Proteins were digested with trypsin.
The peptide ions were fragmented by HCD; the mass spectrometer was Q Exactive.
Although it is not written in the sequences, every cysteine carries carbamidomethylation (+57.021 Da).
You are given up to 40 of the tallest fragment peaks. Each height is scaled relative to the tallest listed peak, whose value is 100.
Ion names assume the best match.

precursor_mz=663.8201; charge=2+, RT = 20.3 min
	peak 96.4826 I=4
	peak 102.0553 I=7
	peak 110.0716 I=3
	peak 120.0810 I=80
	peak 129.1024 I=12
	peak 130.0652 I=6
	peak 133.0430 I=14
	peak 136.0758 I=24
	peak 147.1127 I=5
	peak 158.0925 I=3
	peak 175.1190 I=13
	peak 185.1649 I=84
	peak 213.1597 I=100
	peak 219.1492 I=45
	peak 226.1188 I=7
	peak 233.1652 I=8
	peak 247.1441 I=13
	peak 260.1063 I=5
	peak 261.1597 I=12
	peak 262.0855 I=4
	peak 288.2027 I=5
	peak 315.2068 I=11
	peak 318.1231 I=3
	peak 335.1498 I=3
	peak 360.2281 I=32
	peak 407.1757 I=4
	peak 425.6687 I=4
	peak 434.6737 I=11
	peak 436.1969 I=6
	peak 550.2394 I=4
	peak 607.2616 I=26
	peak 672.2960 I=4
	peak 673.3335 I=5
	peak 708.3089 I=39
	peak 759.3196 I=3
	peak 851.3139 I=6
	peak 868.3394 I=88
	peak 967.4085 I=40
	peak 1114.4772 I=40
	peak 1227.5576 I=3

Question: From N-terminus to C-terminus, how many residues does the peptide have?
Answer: Peptide length = 11 residues.

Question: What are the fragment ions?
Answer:
120.0810  imm. F
133.0430  imm. C(cam)
158.0925  y1-NH3
175.1190  y1
185.1649  a2
213.1597  b2
219.1492  internal-FV-CO
233.1652  internal-LF-CO
247.1441  internal-FV
260.1063  internal-VC
261.1597  internal-LF
262.0855  internal-CT
318.1231  y2-NH3
335.1498  y2
360.2281  b3
407.1757  internal-FVC
425.6687  y7-H2O++
434.6737  y7++
436.1969  y3
550.2394  y4
607.2616  y5
708.3089  y6
851.3139  y7-NH3
868.3394  y7
967.4085  y8
1114.4772  y9
1227.5576  y10

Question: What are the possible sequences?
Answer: VLFVCTGNTCR [99%]

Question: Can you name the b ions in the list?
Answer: b2 and b3.

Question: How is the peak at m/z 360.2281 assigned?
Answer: It is b3 at m/z 360.2281: the first 3 residues (VLF), charge 1+.

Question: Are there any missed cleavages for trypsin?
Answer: Count: 0.